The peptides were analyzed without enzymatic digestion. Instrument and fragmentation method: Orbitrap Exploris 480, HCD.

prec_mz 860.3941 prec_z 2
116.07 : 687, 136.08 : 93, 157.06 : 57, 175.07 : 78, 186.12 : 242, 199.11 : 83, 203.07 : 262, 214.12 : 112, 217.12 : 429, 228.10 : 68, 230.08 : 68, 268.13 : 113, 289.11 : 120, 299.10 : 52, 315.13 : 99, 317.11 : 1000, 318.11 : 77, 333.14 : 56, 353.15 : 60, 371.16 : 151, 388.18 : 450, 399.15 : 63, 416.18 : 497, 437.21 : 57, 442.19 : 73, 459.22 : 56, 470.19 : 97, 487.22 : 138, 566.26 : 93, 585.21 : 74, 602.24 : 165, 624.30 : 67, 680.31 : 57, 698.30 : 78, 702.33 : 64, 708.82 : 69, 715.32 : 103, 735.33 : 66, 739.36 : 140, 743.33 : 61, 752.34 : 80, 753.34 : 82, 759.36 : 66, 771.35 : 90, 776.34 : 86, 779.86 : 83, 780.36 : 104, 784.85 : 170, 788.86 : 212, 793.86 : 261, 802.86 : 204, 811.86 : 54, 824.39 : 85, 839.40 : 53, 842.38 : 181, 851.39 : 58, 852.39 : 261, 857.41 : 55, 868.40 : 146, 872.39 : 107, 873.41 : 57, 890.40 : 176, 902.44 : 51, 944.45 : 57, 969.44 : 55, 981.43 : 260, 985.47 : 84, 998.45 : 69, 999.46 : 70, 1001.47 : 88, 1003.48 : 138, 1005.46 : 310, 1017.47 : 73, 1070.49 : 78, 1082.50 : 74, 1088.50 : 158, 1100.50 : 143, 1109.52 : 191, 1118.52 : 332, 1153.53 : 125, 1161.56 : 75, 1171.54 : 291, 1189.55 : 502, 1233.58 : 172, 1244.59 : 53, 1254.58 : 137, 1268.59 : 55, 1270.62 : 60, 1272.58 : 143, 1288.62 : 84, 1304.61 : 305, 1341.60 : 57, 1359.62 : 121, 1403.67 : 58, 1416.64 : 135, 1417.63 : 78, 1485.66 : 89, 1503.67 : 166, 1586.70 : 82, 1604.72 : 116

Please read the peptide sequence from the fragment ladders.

Neutral mass 1718.774 Da (precursor m/z 860.3941, 2+).

y fragments, read from the C-terminus, starting with one water and one proton (19.018):
y1 116.07: +97.05 = P
y2 217.12: +101.05 = T
y? 739.36: +522.24 = a gap that this step does not resolve
y? 868.40: +129.04 = E
y? 1005.46: +137.06 = H
y? 1233.58: +228.12 = a mass that would fit D + L/I, or E + V
y? 1304.61: +71.03 = A
y? 1403.67: +99.06 = V
Difference between MH+ and the last y ion: 316.11 = a gap that this step does not resolve

Reading the b ions from the N-terminus, with a proton (1.007) as the start:
b2 203.07: +202.06 = a mass that would fit A + M, or C + V, or D + S
b3 317.11: +114.04 = N
b4 416.18: +99.07 = V
b5 487.22: +71.04 = A
b6 602.24: +115.02 = D
b7 715.32: +113.08 = L/I
b8 852.39: +137.07 = H
b9 981.43: +129.04 = E
b10 1109.52: +128.09 = K
b11 1272.58: +163.06 = Y
b12 1359.62: +87.04 = S
b13 1416.64: +57.02 = G
b14 1503.67: +87.03 = S
b15 1604.72: +101.05 = T
The gap from the last b ion to the whole peptide (MH+, less water) is 97.05, which corresponds to P

Putting the steps together: [202.06]NVADLHEKYSGSTP. This is not a full sequence. Read L as L or I.

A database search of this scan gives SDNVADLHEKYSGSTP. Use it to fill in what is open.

202.06: SD, 202.059 by calculation
Total: 1718.775 Da calculated, 1718.774 Da from the precursor.

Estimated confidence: firm
Fragment matches: 116.07 is y_1 | 217.12 is y_2 | 739.36 is y_7 | 868.40 is y_8 | 1005.46 is y_9 | 1233.58 is y_11 | 1304.61 is y_12 | 1403.67 is y_13 | 759.36 is y_14^2 | 203.07 is b_2 | 317.11 is b_3 | 416.18 is b_4 | 487.22 is b_5 | 602.24 is b_6 | 715.32 is b_7 | 852.39 is b_8 | 981.43 is b_9 | 1109.52 is b_10 | 1272.58 is b_11 | 1359.62 is b_12 | 680.31 is b_12^2 | 1416.64 is b_13 | 708.82 is b_13^2 | 1503.67 is b_14 | 752.34 is b_14^2 | 1604.72 is b_15 | 802.86 is b_15^2 | 199.11 is y_2-18 | 299.10 is b_3-18 | 399.15 is b_4-17 | 470.19 is b_5-17 | 585.21 is b_6-17 | 698.30 is b_7-17 | 1254.58 is b_11-18 | 1341.60 is b_12-18 | 1485.66 is b_14-18 | 743.33 is b_14-18^2 | 1586.70 is b_15-18 | 793.86 is b_15-18^2 | 175.07 is a_2 | 289.11 is a_3 | 388.18 is a_4 | 459.22 is a_5 | 824.39 is a_8 | 1244.59 is a_11 | 851.39 is precursor-18^2 | 186.12 is int. NV-28 | 214.12 is int. NV | 230.08 is int. DN | 333.14 is int. SGST | 437.21 is int. ADLH | 136.08 is imm. Y